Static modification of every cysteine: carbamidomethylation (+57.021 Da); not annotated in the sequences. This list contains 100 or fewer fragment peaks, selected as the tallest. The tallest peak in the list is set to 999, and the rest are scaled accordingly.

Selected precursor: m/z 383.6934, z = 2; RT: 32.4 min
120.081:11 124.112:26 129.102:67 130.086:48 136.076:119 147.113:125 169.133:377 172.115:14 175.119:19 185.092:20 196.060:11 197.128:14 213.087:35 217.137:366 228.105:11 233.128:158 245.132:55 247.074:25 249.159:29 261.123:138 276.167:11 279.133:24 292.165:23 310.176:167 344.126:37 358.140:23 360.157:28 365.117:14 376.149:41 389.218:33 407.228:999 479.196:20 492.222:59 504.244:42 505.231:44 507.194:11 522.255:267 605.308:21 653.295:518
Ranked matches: {"IMDPYK": "confident"}
Monoisotopic mass: 765.3731 Da; Backbone bonds with an ion: 5 of 5; Order not fixed by the main ion series: none
Ions assigned:
ion	m/z
y1-H2O	129.102
y1-NH3	130.086
immonium Y	136.076
y1	147.113
DP-CO internal	185.092
DP internal	213.087
a2	217.137
PY-CO internal	233.128
b2	245.132
MD internal	247.074
PY internal	261.123
y2-H2O	292.165
y2	310.176
MDP internal	344.126
b3	360.157
DPY internal	376.149
y3-H2O	389.218
y3	407.228
y4-H2O	504.244
y4-NH3	505.231
MDPY internal	507.194
y4	522.255
y5	653.295

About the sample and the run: Sample: Homo sapiens. Peptides were produced with trypsin as the protease. Spectra were acquired by HCD fragmentation.